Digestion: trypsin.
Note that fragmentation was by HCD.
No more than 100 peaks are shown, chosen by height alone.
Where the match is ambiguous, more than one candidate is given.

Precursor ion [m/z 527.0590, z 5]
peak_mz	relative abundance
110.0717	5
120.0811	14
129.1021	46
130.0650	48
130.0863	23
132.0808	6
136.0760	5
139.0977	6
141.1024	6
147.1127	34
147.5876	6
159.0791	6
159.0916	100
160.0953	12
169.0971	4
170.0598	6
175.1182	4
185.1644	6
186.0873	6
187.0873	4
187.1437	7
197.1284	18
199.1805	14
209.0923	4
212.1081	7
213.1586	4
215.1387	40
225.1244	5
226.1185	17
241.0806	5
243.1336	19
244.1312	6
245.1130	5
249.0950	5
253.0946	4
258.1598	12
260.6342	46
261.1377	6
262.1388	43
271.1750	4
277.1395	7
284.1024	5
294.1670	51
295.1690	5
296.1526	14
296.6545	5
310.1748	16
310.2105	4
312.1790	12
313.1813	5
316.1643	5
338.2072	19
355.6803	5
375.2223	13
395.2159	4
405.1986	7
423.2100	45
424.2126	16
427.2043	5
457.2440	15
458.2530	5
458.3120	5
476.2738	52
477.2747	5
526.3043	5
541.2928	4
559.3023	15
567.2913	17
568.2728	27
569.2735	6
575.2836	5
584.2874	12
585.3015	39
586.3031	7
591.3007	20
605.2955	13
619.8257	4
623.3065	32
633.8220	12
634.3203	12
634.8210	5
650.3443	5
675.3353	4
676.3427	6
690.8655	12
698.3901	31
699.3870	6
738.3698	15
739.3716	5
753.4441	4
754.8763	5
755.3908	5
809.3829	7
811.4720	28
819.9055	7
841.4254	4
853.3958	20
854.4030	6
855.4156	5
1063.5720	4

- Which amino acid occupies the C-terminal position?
  Lysine, K.

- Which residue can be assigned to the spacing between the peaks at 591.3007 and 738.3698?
  Gap of 147.0691 observed, consistent with residue mass 147.0684 for phenylalanine (F).

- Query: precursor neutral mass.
  The value is 2630.259 Da, the product of (m/z − 1.00728) and 5.

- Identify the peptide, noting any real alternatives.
  RHEPAFDKWVIEEANWM(ox)TLDK
Estimated confidence: high, 99%

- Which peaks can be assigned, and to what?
  imm(H) 110.0717
imm(F) 120.0811
y1-H2O 129.1021
y1-NH3 130.0863
PA-CO internal 141.1024
y1 147.1127
b2++ 147.5876
imm(W) 159.0916
imm(W) 13C 160.0953
PA internal 169.0971
VI-CO internal 185.1644
AN internal 186.0873
TL-CO internal 187.1437
TL-H2O internal 197.1284
b3++ 212.1081
VI internal 213.1586
TL internal 215.1387
IE-H2O internal 225.1244
IE internal 243.1336
y2-H2O 244.1312
y2-NH3 245.1130
b4++ 260.6342
b4++ 13C 261.1377
y2 262.1388
b2-NH3 277.1395
b2 294.1670
b2 13C 295.1690
b5++ 296.1526
b5++ 13C 296.6545
PAF internal 316.1643
y3 375.2223
a3 395.2159
y6++ 405.1986
b3 423.2100
b3 13C 424.2126
b7++ 427.2043
y4-H2O 458.2530
y4 476.2738
y4 13C 477.2747
b9-H2O++ 575.2836
b9++ 584.2874
b5 591.3007
y5-H2O 605.2955
y5 623.3065
b10++ 633.8220
b10++ 13C 634.3203
b10++ 13C2 634.8210
b6 738.3698
b6 13C 739.3716
b12++ 754.8763
y6 809.3829
b7 853.3958
b7 13C 854.4030

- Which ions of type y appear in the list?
  y1, y2, y3, y4, y5 and y6.

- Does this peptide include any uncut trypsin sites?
  2, namely after R1 and K8.